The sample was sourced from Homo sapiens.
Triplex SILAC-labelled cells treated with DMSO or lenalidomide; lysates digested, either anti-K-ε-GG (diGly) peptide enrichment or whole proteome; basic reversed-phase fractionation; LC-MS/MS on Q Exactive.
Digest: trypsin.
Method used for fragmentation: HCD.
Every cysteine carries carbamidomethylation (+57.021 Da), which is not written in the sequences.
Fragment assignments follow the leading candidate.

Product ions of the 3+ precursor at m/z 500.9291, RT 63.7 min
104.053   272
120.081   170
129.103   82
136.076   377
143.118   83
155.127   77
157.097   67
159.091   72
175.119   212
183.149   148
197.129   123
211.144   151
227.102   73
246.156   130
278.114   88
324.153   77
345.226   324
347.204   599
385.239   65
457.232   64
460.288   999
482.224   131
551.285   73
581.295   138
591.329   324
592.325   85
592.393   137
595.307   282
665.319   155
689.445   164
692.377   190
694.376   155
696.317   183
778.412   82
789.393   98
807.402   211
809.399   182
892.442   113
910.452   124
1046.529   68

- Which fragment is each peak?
  104.053  Imm-M
175.119  y1
183.149  a2
211.144  b2
227.102  int. PE
246.156  y2
324.153  int. PPE
347.204  y3
460.288  y4
482.224  int. PPESA
581.295  int. PPESAV
591.329  y5
595.307  b6
692.377  y6
694.376  b7
789.393  y7-H2O
807.402  y7
809.399  b8
892.442  b9-H2O
910.452  b9
1046.529  y10-H2O

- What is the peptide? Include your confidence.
  - IPPESAVDTMLTAR - very high, 99%

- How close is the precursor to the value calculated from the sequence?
  Compared with the calculated m/z (500.9291), the error amounts to +0.1 ppm.

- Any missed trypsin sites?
  Zero.